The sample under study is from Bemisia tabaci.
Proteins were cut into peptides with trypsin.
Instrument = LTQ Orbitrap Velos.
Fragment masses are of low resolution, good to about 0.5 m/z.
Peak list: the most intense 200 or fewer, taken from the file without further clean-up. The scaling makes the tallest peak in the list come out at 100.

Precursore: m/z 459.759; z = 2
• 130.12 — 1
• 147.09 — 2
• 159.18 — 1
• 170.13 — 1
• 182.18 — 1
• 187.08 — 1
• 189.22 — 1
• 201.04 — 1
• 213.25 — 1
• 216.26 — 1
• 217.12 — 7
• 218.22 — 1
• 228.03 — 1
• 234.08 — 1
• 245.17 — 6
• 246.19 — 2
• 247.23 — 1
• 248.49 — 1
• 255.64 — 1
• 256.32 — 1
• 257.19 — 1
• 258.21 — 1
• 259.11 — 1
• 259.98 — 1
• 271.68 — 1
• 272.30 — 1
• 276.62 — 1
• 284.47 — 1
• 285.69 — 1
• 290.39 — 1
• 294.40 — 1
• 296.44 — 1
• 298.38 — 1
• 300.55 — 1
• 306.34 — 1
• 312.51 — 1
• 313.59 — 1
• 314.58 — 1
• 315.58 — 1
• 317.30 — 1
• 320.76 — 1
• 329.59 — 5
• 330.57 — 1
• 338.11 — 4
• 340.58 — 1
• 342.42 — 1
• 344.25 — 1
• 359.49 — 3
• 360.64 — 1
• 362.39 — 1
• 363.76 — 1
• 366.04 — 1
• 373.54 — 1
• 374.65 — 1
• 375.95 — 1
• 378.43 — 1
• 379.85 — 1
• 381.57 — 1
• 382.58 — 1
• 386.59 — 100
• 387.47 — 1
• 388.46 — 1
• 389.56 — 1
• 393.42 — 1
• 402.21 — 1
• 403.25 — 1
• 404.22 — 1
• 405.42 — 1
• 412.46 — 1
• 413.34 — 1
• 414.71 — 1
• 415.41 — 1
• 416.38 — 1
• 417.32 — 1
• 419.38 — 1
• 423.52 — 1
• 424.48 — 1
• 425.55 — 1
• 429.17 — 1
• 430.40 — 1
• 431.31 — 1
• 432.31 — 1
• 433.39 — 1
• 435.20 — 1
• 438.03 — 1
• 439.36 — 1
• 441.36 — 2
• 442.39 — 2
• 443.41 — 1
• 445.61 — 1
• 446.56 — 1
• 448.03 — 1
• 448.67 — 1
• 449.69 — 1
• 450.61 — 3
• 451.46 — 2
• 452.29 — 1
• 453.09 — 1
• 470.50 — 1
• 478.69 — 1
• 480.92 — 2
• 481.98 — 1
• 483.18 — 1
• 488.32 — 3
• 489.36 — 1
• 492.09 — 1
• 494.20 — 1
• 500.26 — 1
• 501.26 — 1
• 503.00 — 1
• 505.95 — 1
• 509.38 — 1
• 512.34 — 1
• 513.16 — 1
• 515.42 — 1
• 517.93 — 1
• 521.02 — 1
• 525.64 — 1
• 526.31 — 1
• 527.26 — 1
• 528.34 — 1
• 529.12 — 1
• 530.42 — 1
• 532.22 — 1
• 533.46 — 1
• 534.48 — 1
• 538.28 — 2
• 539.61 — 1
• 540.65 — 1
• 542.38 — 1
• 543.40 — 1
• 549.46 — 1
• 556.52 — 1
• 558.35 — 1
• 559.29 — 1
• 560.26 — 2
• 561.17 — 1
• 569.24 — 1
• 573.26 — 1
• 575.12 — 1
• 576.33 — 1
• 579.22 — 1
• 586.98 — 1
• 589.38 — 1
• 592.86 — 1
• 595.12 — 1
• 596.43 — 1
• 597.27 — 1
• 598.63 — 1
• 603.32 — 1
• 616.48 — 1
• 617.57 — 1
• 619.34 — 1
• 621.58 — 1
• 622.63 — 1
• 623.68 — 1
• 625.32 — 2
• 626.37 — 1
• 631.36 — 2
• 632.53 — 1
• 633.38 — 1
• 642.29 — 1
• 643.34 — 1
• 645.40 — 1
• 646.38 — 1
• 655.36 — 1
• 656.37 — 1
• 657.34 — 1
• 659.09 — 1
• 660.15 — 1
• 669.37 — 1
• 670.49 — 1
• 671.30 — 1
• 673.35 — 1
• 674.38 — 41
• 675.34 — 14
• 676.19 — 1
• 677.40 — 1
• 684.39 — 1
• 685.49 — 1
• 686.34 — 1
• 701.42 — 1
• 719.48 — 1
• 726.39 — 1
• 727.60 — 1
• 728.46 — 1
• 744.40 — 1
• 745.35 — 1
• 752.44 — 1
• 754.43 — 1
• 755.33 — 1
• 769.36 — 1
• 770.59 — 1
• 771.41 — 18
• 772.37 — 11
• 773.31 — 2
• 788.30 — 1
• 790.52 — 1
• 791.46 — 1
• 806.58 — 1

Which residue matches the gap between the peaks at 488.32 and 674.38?
They sit 186.06 apart, and that matches tryptophan (W) (residue mass 186.08).

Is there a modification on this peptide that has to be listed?
No modifications to list.

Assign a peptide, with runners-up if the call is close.
FPWEIVK
ID confidence: confident, 99%

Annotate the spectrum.
217.12 -> a2 | 245.17 -> b2 | 386.59 -> y6^2 | 488.32 -> y4 | 489.36 -> y4 M+1 | 674.38 -> y5 | 675.34 -> y5 M+1 | 771.41 -> y6

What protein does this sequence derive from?
Medium-chain specific acyl-CoA dehydrogenase, mitochondrial (BEMITA_LOCUS5576, A0A7S5HG34), residues 76 to 82.